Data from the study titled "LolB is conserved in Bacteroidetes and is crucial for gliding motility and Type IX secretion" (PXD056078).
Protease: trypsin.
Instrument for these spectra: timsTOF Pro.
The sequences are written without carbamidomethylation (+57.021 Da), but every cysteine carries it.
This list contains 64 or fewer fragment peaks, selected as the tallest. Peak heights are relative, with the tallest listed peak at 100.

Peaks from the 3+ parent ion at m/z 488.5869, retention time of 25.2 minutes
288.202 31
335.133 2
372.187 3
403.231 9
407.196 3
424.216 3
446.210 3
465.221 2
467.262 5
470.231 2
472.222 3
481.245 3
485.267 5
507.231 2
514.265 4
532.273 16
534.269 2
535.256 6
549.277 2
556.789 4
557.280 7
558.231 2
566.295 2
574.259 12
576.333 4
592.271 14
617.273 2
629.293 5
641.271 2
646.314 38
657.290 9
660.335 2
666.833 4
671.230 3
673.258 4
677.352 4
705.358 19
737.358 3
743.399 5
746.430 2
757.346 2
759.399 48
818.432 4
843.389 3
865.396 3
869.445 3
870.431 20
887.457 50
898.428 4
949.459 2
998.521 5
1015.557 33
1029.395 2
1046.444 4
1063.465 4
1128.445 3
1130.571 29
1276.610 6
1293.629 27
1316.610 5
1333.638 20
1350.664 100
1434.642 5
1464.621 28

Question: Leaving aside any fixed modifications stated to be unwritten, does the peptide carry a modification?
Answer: Nope.

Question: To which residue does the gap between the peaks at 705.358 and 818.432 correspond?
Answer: For a gap of 113.074, the match is leucine or isoleucine (L/I), with residue mass 113.084.

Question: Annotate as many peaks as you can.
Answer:
m/z 288.202: y2 +LR
m/z 403.231: y3 +D
m/z 532.273: y4 +E
m/z 646.314: y5 +N
m/z 759.399: y6 +L
m/z 887.457: y7 +Q
m/z 1015.557: y8 +K
m/z 1130.571: y9 +D
m/z 1293.629: y10 +Y
m/z 1350.664: y11 +G
m/z 705.358: b6
m/z 818.432: b7 +L
m/z 514.265: y4-H2O
m/z 629.293: y5-NH3
m/z 869.445: y7-H2O
m/z 870.431: y7-NH3
m/z 998.521: y8-NH3
m/z 556.789: y9-H2O²⁺
m/z 557.280: y9-NH3²⁺
m/z 1276.610: y10-NH3
m/z 1333.638: y11-NH3
m/z 666.833: y11-H2O²⁺
m/z 372.187: int. DKQ

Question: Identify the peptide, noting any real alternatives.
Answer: LGYDKQLNEDLR
Confidence in the match: secure, 99%

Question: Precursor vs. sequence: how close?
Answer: Using the theoretical m/z of 488.5878, one obtains an error of -1.9 ppm.

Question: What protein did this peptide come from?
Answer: Porin (SAMN05444388_101124, A0A1M5FVJ1), residues 255 to 266.

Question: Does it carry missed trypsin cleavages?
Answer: 1 in total, after K5.

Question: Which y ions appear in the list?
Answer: y2, y3, y4, y5, y6, y7, y8, y9, y10 and y11.